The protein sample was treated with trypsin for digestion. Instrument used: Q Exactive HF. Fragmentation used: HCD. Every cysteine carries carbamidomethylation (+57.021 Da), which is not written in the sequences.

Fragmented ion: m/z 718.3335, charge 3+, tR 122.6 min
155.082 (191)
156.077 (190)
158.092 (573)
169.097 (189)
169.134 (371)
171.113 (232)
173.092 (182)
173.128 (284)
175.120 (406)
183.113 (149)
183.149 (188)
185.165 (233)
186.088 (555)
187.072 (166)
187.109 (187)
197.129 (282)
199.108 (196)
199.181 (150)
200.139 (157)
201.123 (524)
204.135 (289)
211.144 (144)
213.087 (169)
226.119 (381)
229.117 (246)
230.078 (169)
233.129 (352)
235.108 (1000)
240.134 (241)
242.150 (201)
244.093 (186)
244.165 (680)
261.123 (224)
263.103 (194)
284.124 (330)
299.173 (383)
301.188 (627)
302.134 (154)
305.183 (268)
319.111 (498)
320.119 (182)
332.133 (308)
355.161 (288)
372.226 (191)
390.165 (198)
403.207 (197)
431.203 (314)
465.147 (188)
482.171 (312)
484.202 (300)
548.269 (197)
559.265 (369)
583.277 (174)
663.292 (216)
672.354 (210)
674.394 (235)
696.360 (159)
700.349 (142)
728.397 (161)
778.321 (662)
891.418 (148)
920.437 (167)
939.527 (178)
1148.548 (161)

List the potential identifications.
DFGM(ox)RPISLDNIDDNETGK
Probability correct: 0.99

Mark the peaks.
mz,ion
204.135,y2
305.183,y3
548.269,y5
663.292,y6
778.321,y7
891.418,y8
263.103,b2
320.119,b3
920.437,b8
1148.548,b10
187.109,y2-NH3
559.265,b5-CH4SO
235.108,a2

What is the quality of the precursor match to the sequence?
The m/z should be 718.3320 in theory, so the error is +2.0 ppm.

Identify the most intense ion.
Peak at m/z 235.108, assigned a2: the first 2 residues (DF), charge 1+, minus CO.

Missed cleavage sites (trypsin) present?
None present.

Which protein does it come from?
NOmpA Homolog (Drosophila nompA: no mechanoreceptor potential A) (noah-1, Q8T3B7, Caenorhabditis elegans), residues 687 to 705.